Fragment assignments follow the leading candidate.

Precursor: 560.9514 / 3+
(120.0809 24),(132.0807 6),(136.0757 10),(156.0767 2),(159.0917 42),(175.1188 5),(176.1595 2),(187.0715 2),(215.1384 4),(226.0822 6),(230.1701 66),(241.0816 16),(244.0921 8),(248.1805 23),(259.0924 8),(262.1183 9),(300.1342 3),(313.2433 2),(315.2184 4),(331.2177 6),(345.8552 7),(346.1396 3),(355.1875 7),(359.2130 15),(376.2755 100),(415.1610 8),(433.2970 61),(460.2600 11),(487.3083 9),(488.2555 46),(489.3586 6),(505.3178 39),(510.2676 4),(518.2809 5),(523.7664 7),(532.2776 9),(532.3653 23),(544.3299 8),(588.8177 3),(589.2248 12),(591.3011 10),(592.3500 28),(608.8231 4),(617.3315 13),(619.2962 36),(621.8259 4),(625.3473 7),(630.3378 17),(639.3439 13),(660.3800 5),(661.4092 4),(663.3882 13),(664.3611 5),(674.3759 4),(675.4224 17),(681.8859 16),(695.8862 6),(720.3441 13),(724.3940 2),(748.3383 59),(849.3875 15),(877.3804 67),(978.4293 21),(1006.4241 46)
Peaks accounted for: 376.28 -> y1 +K[TMT6plex], 505.32 -> y2 +E, 675.42 -> y4 +LG, 359.21 -> b1 +[TMT6plex]-E, 488.26 -> b2 +E, 619.30 -> b3 +M, 748.34 -> b4 +E, 877.38 -> b5 +E, 1006.42 -> b6 +E, 487.31 -> y2-H2O, 544.33 -> y3-H2O, 331.22 -> a1, 460.26 -> a2, 591.30 -> a3, 720.34 -> a4, 849.39 -> a5, 978.43 -> a6, 187.07 -> int(GE), 241.08 -> int(EE-H2O), 259.09 -> int(EE), 230.17 -> whole tag
Assignment: [TMT6plex]-EEMEEELGEK[TMT6plex] [high]
Calculated monoisotopic mass: 1679.8330 Da
Cleavages seen: 8 of 9
Source protein: Cingulin (CGN, Q9P2M7)
Organism: Homo sapiens
Measured neutral mass: 1679.832 Da
Order not fixed by the main ion series: L7-G8

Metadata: The origin of the sample is Homo sapiens. Sample details: material: lung tissue; clinical group: never-smoker lung adenocarcinoma without EGFR or ALK alteration; extract: tryptic peptides, high-pH reversed-phase fraction, global proteome; fraction: 21. Protein digestion was performed with trypsin. Precursors were fragmented using HCD; instrument: Q Exactive.